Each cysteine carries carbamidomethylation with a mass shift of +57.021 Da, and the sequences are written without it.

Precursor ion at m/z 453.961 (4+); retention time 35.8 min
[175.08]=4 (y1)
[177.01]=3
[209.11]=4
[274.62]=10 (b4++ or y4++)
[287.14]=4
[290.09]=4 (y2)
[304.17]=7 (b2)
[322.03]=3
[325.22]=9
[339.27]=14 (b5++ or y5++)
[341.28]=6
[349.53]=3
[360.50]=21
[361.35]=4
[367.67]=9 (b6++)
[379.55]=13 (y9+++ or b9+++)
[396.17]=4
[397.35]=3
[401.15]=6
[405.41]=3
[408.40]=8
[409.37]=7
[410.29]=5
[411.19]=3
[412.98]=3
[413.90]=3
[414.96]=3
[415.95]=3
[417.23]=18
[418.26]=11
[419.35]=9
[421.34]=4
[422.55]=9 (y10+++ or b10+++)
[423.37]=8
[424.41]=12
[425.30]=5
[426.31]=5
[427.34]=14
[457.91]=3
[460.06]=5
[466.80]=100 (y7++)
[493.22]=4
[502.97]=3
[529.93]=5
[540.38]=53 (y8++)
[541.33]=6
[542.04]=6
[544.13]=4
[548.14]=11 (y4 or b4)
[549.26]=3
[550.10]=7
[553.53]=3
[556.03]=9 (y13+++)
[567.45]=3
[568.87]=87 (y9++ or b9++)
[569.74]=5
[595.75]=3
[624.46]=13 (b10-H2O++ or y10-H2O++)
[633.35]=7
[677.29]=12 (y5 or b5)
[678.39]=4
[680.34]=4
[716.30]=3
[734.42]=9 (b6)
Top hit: FREDEGFVREEEDR (confidence 99%)
Modified residues: none
Share of listed intensity explained: 57%
Neutral mass: 1811.815 Da
Order not fixed by the main ion series: E3-G6, V8-E12

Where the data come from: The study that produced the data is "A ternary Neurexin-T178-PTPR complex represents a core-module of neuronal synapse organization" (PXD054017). The study's record names Mus musculus and Rattus norvegicus. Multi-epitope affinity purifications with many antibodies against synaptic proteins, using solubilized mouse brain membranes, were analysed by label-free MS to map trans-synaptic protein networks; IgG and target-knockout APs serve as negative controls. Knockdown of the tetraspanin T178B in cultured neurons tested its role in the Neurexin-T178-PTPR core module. The proteins had been digested by trypsin. The data were collected using CID fragmentation. Fragment tolerance: 0.5 m/z.